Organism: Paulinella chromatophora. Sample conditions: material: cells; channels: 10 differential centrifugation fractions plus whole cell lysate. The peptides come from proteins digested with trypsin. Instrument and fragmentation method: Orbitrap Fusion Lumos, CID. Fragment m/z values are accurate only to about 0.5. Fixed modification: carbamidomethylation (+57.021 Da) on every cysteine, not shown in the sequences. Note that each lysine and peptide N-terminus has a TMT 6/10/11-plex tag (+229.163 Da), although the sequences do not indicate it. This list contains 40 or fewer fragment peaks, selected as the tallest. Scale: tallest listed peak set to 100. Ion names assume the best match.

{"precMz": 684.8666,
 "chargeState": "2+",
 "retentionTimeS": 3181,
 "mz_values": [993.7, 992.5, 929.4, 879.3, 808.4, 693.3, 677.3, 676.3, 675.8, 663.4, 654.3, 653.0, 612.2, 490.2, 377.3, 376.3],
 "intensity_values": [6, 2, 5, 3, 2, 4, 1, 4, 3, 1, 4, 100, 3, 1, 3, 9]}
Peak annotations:
376.3,y1
693.3,y4
808.4,y5
992.5,y7
490.2,b2
675.8,precursor-H2O++
Best candidate: M[Oxidation]IADAMDK
Confidence in the match: very strong
Mods: oxidation on M1 | Formula: C52[13C]8H103N11[15N]2O18S2 | Precursor mass error: -0.6 ppm | Share of listed intensity explained: 14% | Backbone bonds with an ion: 5 of 7 | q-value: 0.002 | Precursor neutral mass: 1367.719 Da | Order not shown by the fragments: A5-D7